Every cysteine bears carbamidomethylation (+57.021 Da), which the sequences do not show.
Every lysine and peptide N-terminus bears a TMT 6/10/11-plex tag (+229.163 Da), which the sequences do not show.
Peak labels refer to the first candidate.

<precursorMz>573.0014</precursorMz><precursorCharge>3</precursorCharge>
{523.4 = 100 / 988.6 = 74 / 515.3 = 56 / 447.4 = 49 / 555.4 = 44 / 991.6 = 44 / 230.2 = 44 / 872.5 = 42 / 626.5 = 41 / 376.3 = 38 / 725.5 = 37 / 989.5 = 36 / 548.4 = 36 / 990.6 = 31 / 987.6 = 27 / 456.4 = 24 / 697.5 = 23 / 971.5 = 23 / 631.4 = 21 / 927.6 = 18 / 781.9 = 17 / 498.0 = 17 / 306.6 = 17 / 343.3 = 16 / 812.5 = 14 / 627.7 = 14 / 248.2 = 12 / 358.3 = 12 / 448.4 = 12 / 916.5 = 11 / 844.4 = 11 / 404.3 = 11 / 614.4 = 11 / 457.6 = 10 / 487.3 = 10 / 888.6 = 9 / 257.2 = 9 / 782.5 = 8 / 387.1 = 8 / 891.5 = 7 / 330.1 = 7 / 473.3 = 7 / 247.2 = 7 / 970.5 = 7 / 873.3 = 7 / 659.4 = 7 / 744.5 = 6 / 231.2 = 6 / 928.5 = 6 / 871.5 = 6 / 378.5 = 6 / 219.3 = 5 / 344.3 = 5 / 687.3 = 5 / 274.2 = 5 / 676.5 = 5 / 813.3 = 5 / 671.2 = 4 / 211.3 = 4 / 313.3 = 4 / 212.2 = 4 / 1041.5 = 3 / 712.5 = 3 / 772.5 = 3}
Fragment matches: 376.3 is y1 | 447.4 is y2 | 548.4 is y3 | 676.5 is y4 | 631.4 is y10(2+) | 343.3 is b1 | 456.4 is b2 | 555.4 is b3 | 626.5 is b4 | 697.5 is b5 | 812.5 is b6 | 927.6 is b7 | 1041.5 is b8 | 358.3 is y1-H2O | 659.4 is y4-NH3 | 772.5 is y5-H2O | 448.4 is y2 isotope | 928.5 is b7 isotope
ID: LIVAADDNQTAK
How sure: near certain, 99%
PTMs: only the fixed ones; Matched intensity: 32%; Bonds covered: 11 of 11; Protein match: Sucrase-isomaltase, intestinal (Sis, F8VQM5); Precursor neutral mass: 1715.982 Da; Order taken from the database: none

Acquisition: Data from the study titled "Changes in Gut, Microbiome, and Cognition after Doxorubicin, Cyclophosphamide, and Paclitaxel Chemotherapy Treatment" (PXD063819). Species: Mus musculus. Enzyme: trypsin. Tandem mass spectra were obtained on Orbitrap Eclipse. Expect fragment mass errors of up to 0.5 m/z.